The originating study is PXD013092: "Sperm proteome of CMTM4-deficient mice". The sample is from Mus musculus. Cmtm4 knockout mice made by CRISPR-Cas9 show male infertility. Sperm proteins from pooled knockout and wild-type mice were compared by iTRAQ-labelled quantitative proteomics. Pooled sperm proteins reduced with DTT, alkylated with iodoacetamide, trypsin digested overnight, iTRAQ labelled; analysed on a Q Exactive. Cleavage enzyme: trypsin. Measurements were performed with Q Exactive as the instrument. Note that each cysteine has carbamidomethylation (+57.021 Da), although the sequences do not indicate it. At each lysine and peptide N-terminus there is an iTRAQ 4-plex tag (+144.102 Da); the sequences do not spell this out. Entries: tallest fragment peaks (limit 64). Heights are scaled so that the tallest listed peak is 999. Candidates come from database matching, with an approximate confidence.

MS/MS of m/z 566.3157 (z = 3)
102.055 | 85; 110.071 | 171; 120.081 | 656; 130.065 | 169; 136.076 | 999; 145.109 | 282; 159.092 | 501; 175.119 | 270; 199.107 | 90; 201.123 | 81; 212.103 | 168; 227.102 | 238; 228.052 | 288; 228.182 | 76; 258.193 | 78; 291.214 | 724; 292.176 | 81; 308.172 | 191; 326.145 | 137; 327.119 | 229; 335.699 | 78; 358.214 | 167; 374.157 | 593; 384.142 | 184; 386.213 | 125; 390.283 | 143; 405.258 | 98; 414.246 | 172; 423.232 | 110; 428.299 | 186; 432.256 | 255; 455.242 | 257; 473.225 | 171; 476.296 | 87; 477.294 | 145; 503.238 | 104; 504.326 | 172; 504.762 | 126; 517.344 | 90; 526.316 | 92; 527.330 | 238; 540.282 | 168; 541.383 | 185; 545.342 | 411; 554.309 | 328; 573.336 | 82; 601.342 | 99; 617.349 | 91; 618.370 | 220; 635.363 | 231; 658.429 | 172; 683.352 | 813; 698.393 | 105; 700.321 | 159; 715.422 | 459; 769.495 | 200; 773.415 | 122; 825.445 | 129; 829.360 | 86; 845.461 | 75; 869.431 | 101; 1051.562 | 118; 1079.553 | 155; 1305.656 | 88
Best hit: YFVEWIPNNVK [near certain]
Mods: only the fixed ones
Molecular formula: C77[13C]6H121N17[15N]2O19
Theoretical neutral mass: 1695.9228 Da
Error: +1.4 ppm
Bonds covered: 10 of 10
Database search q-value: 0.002
Neutral mass: 1695.925 Da
Peptide ends: one end was not made by the enzyme
Residues the ladder does not order: none
Identified fragments:
102.055 | 85 imm(E); 110.071 | 171 ?; 120.081 | 656 imm(F); 130.065 | 169 ?; 136.076 | 999 imm(Y); 145.109 | 282 intact tag; 159.092 | 501 imm(W); 175.119 | 270 ?; 199.107 | 90 ?; 201.123 | 81 ?; 212.103 | 168 internal PN; 227.102 | 238 ?; 228.052 | 288 ?; 228.182 | 76 ?; 258.193 | 78 ?; 291.214 | 724 y1; 292.176 | 81 ?; 308.172 | 191 b1; 326.145 | 137 internal PNN; 327.119 | 229 ?; 335.699 | 78 ?; 358.214 | 167 y5^2+; 374.157 | 593 ?; 384.142 | 184 ?; 386.213 | 125 ?; 390.283 | 143 y2; 405.258 | 98 ?; 414.246 | 172 ?; 423.232 | 110 ?; 428.299 | 186 ?; 432.256 | 255 ?; 455.242 | 257 b2; 473.225 | 171 ?; 476.296 | 87 ?; 477.294 | 145 ?; 503.238 | 104 ?; 504.326 | 172 y3; 504.762 | 126 ?; 517.344 | 90 ?; 526.316 | 92 a3; 527.330 | 238 ?; 540.282 | 168 ?; 541.383 | 185 ?; 545.342 | 411 ?; 554.309 | 328 b3; 573.336 | 82 ?; 601.342 | 99 y4-17; 617.349 | 91 ?; 618.370 | 220 y4; 635.363 | 231 ?; 658.429 | 172 ?; 683.352 | 813 b4; 698.393 | 105 y5-17; 700.321 | 159 ?; 715.422 | 459 y5; 769.495 | 200 ?; 773.415 | 122 ?; 825.445 | 129 ?; 829.360 | 86 ?; 845.461 | 75 ?; 869.431 | 101 b5; 1051.562 | 118 ?; 1079.553 | 155 ?; 1305.656 | 88 ?